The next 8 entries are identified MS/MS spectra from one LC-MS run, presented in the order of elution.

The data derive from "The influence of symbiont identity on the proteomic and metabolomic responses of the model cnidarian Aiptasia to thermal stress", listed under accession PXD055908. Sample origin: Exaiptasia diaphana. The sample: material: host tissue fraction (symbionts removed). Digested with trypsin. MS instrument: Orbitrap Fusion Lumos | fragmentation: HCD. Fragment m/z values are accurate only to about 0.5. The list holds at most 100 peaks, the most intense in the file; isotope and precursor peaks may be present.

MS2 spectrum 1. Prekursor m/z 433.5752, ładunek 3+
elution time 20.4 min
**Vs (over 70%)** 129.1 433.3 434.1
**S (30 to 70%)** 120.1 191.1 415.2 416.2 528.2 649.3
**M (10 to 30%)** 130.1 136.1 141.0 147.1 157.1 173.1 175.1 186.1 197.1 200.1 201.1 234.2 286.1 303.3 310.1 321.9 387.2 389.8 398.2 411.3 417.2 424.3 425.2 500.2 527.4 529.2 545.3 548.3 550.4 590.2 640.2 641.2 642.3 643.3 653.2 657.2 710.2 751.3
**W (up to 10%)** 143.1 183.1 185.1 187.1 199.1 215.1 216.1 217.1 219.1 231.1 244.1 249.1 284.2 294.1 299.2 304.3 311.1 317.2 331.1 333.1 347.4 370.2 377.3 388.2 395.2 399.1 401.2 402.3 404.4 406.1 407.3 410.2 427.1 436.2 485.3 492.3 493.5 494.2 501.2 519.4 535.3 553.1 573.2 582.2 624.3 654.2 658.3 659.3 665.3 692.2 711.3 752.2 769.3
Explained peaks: 175.1 -> y1 +R | 303.3 -> y2 +K | 545.3 -> y4 +EL | 642.3 -> y5 +P | 321.9 -> y5 2+ | 436.2 -> y7 2+ +DN | 550.4 -> y9 2+ +LD | 200.1 -> b2 +AK | 657.2 -> b6 | 157.1 -> b3 2+ or y1-H2O | 410.2 -> b4-H2O or y10 3+ | 643.3 -> y5 iso1
Peptide call: AKLDDNPELKR - 99%
Mods: none

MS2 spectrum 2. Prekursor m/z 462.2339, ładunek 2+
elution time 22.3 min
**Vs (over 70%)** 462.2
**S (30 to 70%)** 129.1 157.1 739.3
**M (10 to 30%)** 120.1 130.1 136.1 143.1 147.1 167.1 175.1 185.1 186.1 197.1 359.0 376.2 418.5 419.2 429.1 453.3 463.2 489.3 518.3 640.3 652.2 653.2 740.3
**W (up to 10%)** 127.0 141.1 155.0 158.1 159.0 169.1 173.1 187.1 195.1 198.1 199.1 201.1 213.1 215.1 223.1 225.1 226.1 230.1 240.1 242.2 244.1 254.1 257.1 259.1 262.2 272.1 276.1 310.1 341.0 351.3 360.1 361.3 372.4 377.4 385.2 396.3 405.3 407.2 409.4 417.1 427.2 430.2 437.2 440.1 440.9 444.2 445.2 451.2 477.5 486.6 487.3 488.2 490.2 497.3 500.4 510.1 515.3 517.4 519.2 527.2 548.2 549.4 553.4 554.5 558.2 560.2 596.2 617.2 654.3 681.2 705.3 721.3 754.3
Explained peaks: 175.1 -> y1 +R | 262.2 -> y2 +S | 376.2 -> y3 +N | 489.3 -> y4 +I | 652.2 -> y5 +Y | 739.3 -> y6 +S | 418.5 -> y7 2+ +P | 185.1 -> b2 +SP | 272.1 -> b3 +S | 548.2 -> b5 +YI | 167.1 -> b2-H2O | 254.1 -> b3-H2O | 417.1 -> b4-H2O | 157.1 -> a2 | 453.3 -> p-H2O 2+ | 136.1 -> immonium Y | 490.2 -> y4 iso1 | 653.2 -> y5 iso1 | 740.3 -> y6 iso1
Peptide call: SPSYINSR - 99%
Mods: none

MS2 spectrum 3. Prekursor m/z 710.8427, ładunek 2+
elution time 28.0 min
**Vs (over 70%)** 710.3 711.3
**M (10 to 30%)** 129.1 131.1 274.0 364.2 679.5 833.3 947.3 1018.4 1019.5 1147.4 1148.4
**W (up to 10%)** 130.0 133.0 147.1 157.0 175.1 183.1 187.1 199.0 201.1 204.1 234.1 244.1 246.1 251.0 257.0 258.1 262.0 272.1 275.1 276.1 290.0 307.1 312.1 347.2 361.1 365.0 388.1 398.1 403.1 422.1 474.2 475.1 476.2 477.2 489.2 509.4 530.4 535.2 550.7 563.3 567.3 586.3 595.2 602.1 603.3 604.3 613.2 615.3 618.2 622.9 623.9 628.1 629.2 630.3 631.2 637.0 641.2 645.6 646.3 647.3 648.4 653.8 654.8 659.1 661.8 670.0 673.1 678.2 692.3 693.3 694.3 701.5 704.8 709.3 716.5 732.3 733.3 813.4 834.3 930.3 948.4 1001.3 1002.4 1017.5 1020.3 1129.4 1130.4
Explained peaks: 147.1 -> y1 +K | 388.1 -> y3 +LQ | 489.2 -> y4 +T | 603.3 -> y5 +N | 732.3 -> y6 +E | 833.3 -> y7 +T | 947.3 -> y8 +N | 1018.4 -> y9 +A | 1147.4 -> y10 +E | 274.0 -> b2 +LC[+57.0215] | 403.1 -> b3 +E | 129.1 -> y1-H2O | 257.0 -> y2-H2O | 930.3 -> y8-NH3 | 1130.4 -> y10-NH3 | 246.1 -> a2 | 604.3 -> y5 iso1 | 834.3 -> y7 iso1 | 948.4 -> y8 iso1 | 1019.5 -> y9 iso1 | 1148.4 -> y10 iso1
Peptide call: LC[+57.0215]EANTENTLQK - 99%
Mods: carbamidomethylation on C2

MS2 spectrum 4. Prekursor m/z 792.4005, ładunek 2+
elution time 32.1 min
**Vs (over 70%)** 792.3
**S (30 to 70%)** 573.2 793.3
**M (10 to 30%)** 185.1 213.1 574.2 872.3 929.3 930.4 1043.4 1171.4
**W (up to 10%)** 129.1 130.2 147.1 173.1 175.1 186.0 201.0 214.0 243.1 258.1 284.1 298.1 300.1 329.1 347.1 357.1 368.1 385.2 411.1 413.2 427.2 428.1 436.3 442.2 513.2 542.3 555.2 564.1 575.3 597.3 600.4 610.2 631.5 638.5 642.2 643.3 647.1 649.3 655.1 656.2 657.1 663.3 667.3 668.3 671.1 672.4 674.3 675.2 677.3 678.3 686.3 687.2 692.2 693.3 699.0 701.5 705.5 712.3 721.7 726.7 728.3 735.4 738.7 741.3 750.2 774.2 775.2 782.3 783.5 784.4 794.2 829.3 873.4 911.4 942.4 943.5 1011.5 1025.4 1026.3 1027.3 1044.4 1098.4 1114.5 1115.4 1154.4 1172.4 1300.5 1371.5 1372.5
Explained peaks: 147.1 -> y1 +K | 347.1 -> y3 +AE | 573.2 -> y5 +PE | 674.3 -> y6 +T | 872.3 -> y8 +PT | 929.3 -> y9 +G | 1043.4 -> y10 +N | 1114.5 -> y11 +A | 1171.4 -> y12 +G | 1300.5 -> y13 +E | 1371.5 -> y14 +A | 686.3 -> y14 2+ | 213.1 -> b2 +VI | 284.1 -> b3 +A | 413.2 -> b4 +E | 712.3 -> b8 | 1011.5 -> b11 +PTT | 258.1 -> y2-H2O | 329.1 -> y3-H2O | 555.2 -> y5-H2O | 911.4 -> y9-H2O | 1154.4 -> y12-NH3 | 185.1 -> a2 | 385.2 -> a4 | 442.2 -> a5 | 513.2 -> a6 | 783.5 -> p-H2O 2+ | 574.2 -> y5 iso1 | 873.4 -> y8 iso1 | 930.4 -> y9 iso1 | 1044.4 -> y10 iso1 | 1115.4 -> y11 iso1 | 1172.4 -> y12 iso1 | 1372.5 -> y14 iso1
Peptide call: VIAEGANGPTTPEAEK - 99%
Mods: none

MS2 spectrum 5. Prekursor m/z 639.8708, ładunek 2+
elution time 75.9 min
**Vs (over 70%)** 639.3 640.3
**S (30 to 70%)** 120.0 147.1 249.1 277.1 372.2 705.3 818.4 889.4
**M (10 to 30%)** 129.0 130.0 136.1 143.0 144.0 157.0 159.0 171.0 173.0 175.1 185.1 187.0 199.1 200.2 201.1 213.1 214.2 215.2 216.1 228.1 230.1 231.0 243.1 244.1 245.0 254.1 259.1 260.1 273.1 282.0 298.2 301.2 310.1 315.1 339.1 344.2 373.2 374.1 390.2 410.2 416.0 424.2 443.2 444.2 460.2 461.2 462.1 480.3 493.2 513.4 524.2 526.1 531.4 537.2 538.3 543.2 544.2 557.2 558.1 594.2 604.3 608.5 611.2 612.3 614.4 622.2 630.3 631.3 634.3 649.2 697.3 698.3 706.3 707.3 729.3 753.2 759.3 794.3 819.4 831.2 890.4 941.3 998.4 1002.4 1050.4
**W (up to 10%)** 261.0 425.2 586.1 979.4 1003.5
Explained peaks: 147.1 -> y1 +K | 260.1 -> y2 +L | 460.2 -> y4 +SL | 634.3 -> y6 +SS | 705.3 -> y7 +A | 818.4 -> y8 +I | 889.4 -> y9 +A | 1002.4 -> y10 +L | 277.1 -> b2 +EF | 390.2 -> b3 +L | 461.2 -> b4 +A | 129.0 -> y1-H2O | 243.1 -> y2-NH3 | 259.1 -> b2-H2O | 372.2 -> b3-H2O | 249.1 -> a2 | 443.2 -> b4-H2O or y4-NH3 | 120.0 -> immonium F | 706.3 -> y7 iso1 | 890.4 -> y9 iso1 | 1003.5 -> y10 iso1
Peptide call: EFLAIASSSLLK - 99%
Mods: none

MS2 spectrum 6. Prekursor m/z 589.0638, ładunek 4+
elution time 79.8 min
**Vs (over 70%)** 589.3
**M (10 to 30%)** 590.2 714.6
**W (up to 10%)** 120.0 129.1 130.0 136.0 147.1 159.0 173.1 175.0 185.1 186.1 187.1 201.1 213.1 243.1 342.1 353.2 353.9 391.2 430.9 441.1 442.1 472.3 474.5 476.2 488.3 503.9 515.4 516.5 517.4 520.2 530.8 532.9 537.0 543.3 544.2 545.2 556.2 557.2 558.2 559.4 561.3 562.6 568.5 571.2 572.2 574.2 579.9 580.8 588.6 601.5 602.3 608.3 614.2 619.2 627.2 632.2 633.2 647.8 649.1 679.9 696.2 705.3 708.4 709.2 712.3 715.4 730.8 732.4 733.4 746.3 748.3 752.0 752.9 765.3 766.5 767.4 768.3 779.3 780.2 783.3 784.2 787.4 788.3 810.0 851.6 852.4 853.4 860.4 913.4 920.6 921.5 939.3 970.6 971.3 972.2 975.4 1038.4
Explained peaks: 175.0 -> y1 +R | 391.2 -> y3 +SE | 520.2 -> y4 +E | 619.2 -> y5 +V | 732.4 -> y6 +L | 860.4 -> y7 +K | 430.9 -> y7 2+ | 975.4 -> y8 +D | 730.8 -> y12 2+ | 787.4 -> y13 2+ +L | 852.4 -> y14 2+ +E | 568.5 -> y14 3+ | 920.6 -> y15 2+ +H | 614.2 -> y15 3+ | 971.3 -> y16 2+ +T | 647.8 -> y16 3+ | 714.6 -> y18 3+ +SL | 213.1 -> b2 +VI | 185.1 -> a2 | 733.4 -> y6 iso1
Peptide call: VISLTHELEEVQDKLVESER - 99%
Mods: none

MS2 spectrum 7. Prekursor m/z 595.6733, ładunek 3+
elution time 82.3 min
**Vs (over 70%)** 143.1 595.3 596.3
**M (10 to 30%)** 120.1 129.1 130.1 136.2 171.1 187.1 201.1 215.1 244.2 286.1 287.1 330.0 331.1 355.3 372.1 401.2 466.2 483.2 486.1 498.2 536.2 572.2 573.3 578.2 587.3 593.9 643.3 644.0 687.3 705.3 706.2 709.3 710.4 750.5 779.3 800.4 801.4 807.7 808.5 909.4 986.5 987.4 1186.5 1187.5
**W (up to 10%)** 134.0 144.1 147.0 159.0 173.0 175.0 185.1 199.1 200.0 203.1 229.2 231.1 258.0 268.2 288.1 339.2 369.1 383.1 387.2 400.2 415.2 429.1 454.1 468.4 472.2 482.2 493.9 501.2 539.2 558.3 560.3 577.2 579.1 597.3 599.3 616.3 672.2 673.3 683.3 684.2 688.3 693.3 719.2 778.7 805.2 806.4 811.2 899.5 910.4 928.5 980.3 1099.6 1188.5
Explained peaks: 147.0 -> y1 +K | 244.2 -> y2 +P | 372.1 -> y3 +K | 572.2 -> y5 +SI | 687.3 -> y6 +D | 800.4 -> y7 +L | 899.5 -> y8 +V | 986.5 -> y9 +S | 493.9 -> y9 2+ | 1099.6 -> y10 +I | 1186.5 -> y11 +S | 643.3 -> y12 2+ +V | 750.5 -> y14 2+ +DV | 171.1 -> b2 +GL | 286.1 -> b3 +D | 401.2 -> b4 +D | 599.3 -> b6 +VV | 400.2 -> b8 2+ +SI | 383.1 -> b4-H2O | 482.2 -> b5-H2O | 143.1 -> a2 | 258.0 -> a3 | 987.4 -> y9 iso1 | 1187.5 -> y11 iso1
Peptide call: GLDDVVSISVLDSIKPK - 99%
Mods: none

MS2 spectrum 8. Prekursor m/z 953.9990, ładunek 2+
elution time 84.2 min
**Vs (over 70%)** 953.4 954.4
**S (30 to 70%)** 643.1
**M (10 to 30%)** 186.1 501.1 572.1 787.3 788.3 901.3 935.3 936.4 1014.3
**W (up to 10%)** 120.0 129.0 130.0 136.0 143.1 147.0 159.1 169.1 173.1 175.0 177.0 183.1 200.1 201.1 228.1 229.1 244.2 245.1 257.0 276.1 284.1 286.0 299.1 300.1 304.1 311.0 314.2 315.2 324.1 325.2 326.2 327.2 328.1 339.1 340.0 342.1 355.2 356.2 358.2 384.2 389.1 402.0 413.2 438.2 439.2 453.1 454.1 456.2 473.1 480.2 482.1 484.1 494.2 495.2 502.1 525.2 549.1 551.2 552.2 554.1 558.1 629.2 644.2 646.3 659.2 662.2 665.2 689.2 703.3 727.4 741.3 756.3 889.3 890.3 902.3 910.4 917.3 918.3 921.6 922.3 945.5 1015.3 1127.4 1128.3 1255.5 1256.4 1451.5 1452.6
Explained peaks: 175.0 -> y1 +R | 304.1 -> y2 +E | 787.3 -> y7 | 901.3 -> y8 +N | 1014.3 -> y9 +L | 1127.4 -> y10 +I | 1255.5 -> y11 +Q | 1451.5 -> y13 +PV | 229.1 -> b2 +[+42.0106]-VS | 342.1 -> b3 +L | 456.2 -> b4 +N | 286.0 -> y2-H2O | 324.1 -> b3-H2O | 438.2 -> b4-H2O | 201.1 -> a2 | 525.2 -> a5 | 788.3 -> y7 iso1 | 902.3 -> y8 iso1 | 1015.3 -> y9 iso1 | 1128.3 -> y10 iso1 | 1256.4 -> y11 iso1 | 1452.6 -> y13 iso1
Peptide call: [+42.0106]-VSLNPVQILNPGAEEER - 99%
Mods: acetylation on the N-terminus